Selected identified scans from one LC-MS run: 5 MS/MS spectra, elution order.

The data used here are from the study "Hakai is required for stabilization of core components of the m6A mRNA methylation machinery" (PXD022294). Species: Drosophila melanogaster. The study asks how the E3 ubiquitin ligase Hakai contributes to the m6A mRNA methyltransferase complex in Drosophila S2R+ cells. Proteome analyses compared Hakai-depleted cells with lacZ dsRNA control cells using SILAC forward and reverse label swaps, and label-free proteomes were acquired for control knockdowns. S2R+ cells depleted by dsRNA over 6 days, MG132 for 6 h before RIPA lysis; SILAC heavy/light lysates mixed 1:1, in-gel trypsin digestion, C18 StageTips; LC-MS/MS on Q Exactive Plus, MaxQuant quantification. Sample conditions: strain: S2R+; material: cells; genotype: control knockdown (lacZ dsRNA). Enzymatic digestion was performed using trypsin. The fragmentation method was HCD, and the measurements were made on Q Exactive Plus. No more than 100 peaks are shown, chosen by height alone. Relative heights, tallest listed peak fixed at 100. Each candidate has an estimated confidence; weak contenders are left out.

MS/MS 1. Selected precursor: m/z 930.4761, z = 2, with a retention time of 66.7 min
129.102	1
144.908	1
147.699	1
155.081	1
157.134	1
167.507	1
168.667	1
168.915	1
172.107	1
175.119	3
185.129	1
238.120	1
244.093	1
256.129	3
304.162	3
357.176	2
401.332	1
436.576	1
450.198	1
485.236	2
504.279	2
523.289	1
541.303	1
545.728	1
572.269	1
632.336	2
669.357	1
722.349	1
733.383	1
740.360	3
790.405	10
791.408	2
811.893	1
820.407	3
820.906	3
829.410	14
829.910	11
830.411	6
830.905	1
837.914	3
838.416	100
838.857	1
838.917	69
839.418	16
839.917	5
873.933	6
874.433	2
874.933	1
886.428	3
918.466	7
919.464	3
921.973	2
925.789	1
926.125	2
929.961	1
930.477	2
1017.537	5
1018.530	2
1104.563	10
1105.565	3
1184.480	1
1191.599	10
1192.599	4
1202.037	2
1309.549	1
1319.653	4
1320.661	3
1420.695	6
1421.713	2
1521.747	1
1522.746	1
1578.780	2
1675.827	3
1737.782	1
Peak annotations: internal-PG (155.081), a2 (157.134), y1 (175.119), b2 (185.129), internal-PGT-H2O (238.120), internal-PGT (256.129), y2 (304.162), internal-PGTT (357.176), internal-PGTTQ (485.236), y4 (504.279), b6-H2O (523.289), b6 (541.303), internal-PGTTQS (572.269), y5 (632.336), b7 (669.357), y6 (733.383), y7 (790.405), y7 isotope (791.408), y16-H2O++ (829.410), y16-H2O++ isotope (829.910), y16-H2O++ 2nd isotope (830.411), y16-H2O++ 3rd isotope (830.905), y16++ (838.416), y16++ isotope (838.917), y16++ 2nd isotope (839.418), y16++ 3rd isotope (839.917), y17++ (873.933), y17++ isotope (874.433), y17++ 2nd isotope (874.933), y8 (918.466), y8 isotope (919.464), p-NH3++ (921.973), p++ (930.477), y9 (1017.537), y10 (1104.563), y10 isotope (1105.565), y11 (1191.599), y11 isotope (1192.599), y12 (1319.653), y12 isotope (1320.661), y13 (1420.695), y14 (1521.747), y14 isotope (1522.746), y15 (1578.780), y16 (1675.827)
Call: IAPGTTQSSVQGTQTVQ[+0.9840]R (99%)

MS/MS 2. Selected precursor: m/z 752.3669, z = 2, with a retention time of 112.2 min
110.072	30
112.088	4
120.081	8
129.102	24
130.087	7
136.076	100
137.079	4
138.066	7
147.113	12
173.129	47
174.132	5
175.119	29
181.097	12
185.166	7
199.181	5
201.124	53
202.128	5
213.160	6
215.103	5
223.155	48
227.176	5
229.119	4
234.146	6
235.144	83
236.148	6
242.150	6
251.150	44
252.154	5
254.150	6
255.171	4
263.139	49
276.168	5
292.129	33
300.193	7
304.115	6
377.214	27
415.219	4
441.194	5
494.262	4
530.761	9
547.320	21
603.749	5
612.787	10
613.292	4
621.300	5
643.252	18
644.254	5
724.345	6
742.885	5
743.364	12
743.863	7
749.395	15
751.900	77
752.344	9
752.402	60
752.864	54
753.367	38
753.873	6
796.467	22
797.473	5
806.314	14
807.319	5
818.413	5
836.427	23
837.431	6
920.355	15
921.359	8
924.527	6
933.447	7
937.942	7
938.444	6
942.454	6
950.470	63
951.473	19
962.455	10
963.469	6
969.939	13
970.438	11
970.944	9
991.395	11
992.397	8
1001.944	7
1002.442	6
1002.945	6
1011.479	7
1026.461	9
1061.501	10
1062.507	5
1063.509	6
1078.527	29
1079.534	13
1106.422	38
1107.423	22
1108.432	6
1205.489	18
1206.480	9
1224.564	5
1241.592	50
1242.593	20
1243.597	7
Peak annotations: R-NH3 immonium (112.088), Y immonium (136.076), Y immonium isotope (137.079), y1 (175.119), a2 (235.144), a2 isotope (236.148), b2 (263.139), y2 (276.168), internal-YQ (292.129), y3 (377.214), y9-H2O++ (530.761), y5 (547.320), y10-NH3++ (612.787), y10-NH3++ isotope (613.292), y10++ (621.300), p-H2O++ (743.364), p-H2O++ isotope (743.863), y6 (749.395), y7-H2O (818.413), y7 (836.427), y7 isotope (837.431), y8-NH3 (933.447), y8 (950.470), y8 isotope (951.473), y9-NH3 (1061.501), y9-NH3 isotope (1062.507), y9-NH3 2nd isotope (1063.509), y9 (1078.527), y9 isotope (1079.534), y10-NH3 (1224.564), y10 (1241.592), y10 isotope (1242.593), y10 2nd isotope (1243.597)
Call: YVYQNSW[+15.9949]GITTR (90%)

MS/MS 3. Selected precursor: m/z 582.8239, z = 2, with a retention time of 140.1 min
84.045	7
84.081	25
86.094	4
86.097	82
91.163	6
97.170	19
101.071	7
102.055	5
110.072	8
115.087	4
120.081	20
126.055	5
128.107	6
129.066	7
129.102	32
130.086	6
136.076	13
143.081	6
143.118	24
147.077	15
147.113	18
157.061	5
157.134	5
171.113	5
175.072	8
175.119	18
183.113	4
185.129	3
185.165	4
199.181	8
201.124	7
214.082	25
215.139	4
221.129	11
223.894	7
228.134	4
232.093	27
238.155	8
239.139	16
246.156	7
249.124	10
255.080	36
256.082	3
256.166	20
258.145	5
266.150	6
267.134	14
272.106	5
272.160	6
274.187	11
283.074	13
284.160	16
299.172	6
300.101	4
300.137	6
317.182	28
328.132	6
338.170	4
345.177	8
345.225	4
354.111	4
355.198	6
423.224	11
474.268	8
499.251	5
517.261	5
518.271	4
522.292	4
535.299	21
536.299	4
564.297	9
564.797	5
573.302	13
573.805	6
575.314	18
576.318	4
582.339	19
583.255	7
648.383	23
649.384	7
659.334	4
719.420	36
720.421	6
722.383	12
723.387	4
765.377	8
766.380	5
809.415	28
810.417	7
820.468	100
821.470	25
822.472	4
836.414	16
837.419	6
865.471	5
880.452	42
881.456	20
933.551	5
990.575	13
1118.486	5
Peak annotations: L/I immonium (86.097), a2 (147.077), b2-H2O (157.061), b2 (175.072), y1 (175.119), b3-H2O (214.082), b3 (232.093), y2 (246.156), internal-SGI (258.145), internal-GIT (272.160), a4 (317.182), b4 (345.177), y3 (345.225), internal-AIW[+3.9949]V (474.268), b6-H2O (499.251), b6 (517.261), y4-NH3 (518.271), y4 (535.299), y4 isotope (536.299), y5 (648.383), y5 isotope (649.384), y6 (719.420), y6 isotope (720.421), y7 (820.468), y7 isotope (821.470), y7 2nd isotope (822.472), y8 (933.551), y9 (990.575)
Call: SSGITAIW[+3.9949]VAR (90%)

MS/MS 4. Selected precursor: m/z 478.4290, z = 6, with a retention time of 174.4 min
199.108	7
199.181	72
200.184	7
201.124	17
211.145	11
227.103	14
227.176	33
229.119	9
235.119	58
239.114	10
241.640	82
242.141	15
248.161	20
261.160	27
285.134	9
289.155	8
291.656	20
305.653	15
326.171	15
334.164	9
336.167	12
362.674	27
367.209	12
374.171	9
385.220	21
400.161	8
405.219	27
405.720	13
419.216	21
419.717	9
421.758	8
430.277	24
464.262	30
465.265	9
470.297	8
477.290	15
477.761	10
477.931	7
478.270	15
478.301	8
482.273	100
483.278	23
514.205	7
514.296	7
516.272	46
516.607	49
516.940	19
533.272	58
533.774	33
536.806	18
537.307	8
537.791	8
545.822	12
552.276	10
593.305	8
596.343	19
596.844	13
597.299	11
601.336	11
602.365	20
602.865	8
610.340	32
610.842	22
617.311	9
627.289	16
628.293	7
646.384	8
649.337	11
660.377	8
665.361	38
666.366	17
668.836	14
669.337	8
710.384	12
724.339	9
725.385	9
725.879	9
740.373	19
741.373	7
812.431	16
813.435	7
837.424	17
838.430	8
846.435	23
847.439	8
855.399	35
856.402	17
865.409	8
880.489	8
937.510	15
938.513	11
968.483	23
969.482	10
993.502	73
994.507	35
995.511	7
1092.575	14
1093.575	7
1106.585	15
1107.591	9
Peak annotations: a2 (199.181), a2 isotope (200.184), b2 (227.176), y4++ (241.640), y4++ isotope (242.141), y2 (248.161), internal-PID (326.171), internal-PHT (336.167), y3-H2O (367.209), internal-PEF (374.171), y3 (385.220), internal-DFH (400.161), y22^6 (419.216), y4-H2O (464.262), y4-H2O isotope (465.265), b4 (470.297), y4 (482.273), y4 isotope (483.278), y14+++ (516.272), y14+++ isotope (516.607), y14+++ 2nd isotope (516.940), b9++ (536.806), b9++ isotope (537.307), y10++ (537.791), y5 (597.299), b10-H2O++ (601.336), b10++ (610.340), b10++ isotope (610.842), y12++ (668.836), y12++ isotope (669.337), y6 (710.384), y13++ (725.385), y22+++ (837.424), y8 (880.489), y9 (937.510), y9 isotope (938.513)
Call: IIKDTKPEFFVPIDFHGGLIDPHTK isolated at M+1 (99%)

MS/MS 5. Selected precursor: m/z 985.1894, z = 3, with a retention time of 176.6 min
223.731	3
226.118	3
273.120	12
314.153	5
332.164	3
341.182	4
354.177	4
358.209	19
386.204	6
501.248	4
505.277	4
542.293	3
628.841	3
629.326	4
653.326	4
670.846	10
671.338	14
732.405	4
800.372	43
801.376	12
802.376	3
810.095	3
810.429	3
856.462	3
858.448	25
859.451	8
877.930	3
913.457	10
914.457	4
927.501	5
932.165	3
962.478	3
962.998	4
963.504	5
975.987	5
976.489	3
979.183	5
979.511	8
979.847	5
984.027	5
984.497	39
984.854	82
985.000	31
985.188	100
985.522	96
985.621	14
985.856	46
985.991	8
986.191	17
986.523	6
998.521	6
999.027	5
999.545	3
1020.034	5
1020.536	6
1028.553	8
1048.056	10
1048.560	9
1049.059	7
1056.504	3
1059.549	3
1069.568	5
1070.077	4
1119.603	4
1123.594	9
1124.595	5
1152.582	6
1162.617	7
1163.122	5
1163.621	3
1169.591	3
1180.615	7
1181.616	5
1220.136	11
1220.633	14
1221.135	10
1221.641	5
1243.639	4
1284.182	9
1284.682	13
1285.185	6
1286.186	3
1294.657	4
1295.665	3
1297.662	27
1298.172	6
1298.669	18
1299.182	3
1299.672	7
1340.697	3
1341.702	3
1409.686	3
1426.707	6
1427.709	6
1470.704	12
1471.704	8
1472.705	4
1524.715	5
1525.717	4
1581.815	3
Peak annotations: b3 (273.120), y3-NH3 (341.182), internal-PQQ (354.177), y3 (358.209), b4 (386.204), internal-PQQF (501.248), y4 (505.277), b11++ (628.841), b6 (629.326), y7 (858.448), y7 isotope (859.451), y24+++ (932.165), b17++ (962.998), b17++ isotope (963.504), p-NH3+++ (979.183), p-NH3+++ isotope (979.511), p-NH3+++ 2nd isotope (979.847), p+++ (984.854), p+++ isotope (985.188), p+++ 2nd isotope (985.522), p+++ 3rd isotope (985.856), b18++ (998.521), b18++ isotope (999.027), y17++ (1020.034), y17++ isotope (1020.536), y9 (1028.553), b19++ (1048.056), b19++ isotope (1048.560), b19++ 2nd isotope (1049.059), y18++ (1069.568), y18++ isotope (1070.077), y20++ (1162.617), y20++ isotope (1163.122), y20++ 2nd isotope (1163.621), y21++ (1220.136), y21++ isotope (1220.633), y21++ 2nd isotope (1221.135), y21++ 3rd isotope (1221.641), y22++ (1284.182), y22++ isotope (1284.682), y22++ 2nd isotope (1285.185), y14-H2O (1581.815)
Call: SANLKDSVVWRPTGNWIAVPQQFPNK isolated at M+1 (99%)